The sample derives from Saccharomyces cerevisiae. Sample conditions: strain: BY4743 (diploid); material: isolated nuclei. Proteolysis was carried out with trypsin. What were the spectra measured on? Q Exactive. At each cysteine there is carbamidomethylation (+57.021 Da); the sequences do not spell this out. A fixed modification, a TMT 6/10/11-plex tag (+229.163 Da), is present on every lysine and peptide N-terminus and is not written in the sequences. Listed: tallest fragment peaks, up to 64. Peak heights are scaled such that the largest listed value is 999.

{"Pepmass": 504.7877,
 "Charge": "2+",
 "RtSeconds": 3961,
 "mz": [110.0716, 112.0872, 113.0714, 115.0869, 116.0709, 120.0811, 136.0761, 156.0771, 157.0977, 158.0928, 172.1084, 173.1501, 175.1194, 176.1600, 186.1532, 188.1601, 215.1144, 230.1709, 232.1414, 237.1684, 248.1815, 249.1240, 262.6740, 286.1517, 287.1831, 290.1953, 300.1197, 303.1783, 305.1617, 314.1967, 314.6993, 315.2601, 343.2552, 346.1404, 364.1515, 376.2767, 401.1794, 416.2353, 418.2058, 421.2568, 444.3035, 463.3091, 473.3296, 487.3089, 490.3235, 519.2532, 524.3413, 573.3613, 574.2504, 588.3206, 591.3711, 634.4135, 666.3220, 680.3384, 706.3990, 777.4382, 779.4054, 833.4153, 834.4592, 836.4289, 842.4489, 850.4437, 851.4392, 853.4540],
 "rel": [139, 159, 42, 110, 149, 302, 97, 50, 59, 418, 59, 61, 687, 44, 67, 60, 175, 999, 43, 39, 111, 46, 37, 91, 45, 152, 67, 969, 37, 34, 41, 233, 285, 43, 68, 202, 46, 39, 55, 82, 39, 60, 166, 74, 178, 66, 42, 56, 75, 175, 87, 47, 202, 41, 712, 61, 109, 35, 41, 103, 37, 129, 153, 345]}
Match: IFTDAGR (firm)
Calculated mass: 1007.5603 Da
Precursor mass error: +0.6 ppm
Backbone bonds with an ion: 6 of 6
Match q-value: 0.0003
Protein match: DNA-directed RNA polymerase II subunit RPB2 (RPB2, P08518)
Protein positions: 626-632
Neutral mass: 1007.561 Da
Order not shown by the fragments: none
Fragment annotation: y1 at 175.1194, y2 at 232.1414, y3 at 303.1783, y4 at 418.2058, y5 at 519.2532, y6 at 666.3220, b1 at 343.2552, b2 at 490.3235, b3 at 591.3711, b4 at 706.3990, b5 at 777.4382, b6 at 834.4592, y1-NH3 at 158.0928, y2-NH3 at 215.1144, y3-NH3 at 286.1517, y4-NH3 at 401.1794, b3-H2O at 573.3613, a1 at 315.2601, internal FT at 249.1240, internal FTD-H2O at 346.1404, internal FTD at 364.1515, imm. R-NH3 at 112.0872, imm. F at 120.0811, cleaved tag at 230.1709